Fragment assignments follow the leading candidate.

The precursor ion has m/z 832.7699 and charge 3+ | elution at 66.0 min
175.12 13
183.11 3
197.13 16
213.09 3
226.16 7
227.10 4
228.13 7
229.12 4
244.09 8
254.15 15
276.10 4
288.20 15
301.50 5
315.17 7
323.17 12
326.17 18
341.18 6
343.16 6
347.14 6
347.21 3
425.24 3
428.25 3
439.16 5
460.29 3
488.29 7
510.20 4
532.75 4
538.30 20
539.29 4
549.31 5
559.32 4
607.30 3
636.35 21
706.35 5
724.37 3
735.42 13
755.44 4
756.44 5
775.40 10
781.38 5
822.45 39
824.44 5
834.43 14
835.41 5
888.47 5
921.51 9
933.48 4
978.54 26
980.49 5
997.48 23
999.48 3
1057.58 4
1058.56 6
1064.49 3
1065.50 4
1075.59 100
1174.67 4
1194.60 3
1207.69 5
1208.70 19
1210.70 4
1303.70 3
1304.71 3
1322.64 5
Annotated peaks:
175.12: y1
288.20: y2
549.31: y4
636.35: y5
735.42: y6
822.45: y7
921.51: y8
978.54: y9
1075.59: y10
538.30: y10++
1174.67: y11
1303.70: y12
228.13: b3
488.29: b5
559.32: b6
706.35: b7
834.43: b8
997.48: b9
1322.64: b12
1057.58: y10-H2O
1058.56: y10-NH3
933.48: b9-CH4SO
460.29: a5
197.13: PV internal
229.12: VE internal
254.15: VPG internal
276.10: M[Oxidation]Q internal
326.17: PVE internal
341.18: PGVS internal
347.14: AM[Oxidation]Q internal
425.24: PVEV internal
439.16: M[Oxidation]QY internal
510.20: AM[Oxidation]QY internal
1304.71: y12 isotope
Sequences that fit: {"AGVFLAM[Oxidation]QYPVEVPGVSVSNFLR": 0.99}
Modified residues: oxidation on M7; Calculated mass: 2495.2883 Da; Precursor error: -0.2 ppm; Intensity explained: 73%; Bond coverage: 17 of 22; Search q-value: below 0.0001; Protein match: Fe-S cluster assembly ATPase SufC (sufC, A0ABY6I3L4); Residues: 84-106; Observed mass: 2495.288 Da; Order not fixed by the main ion series: A1-V3, F4-L5, P10-V11, N20-F21

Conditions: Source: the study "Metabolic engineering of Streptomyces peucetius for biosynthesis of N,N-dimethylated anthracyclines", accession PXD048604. Biological source: Streptomyces peucetius subsp. caesius. The digest was prepared with trypsin. Instrument: Q Exactive HF (fragmentation by HCD).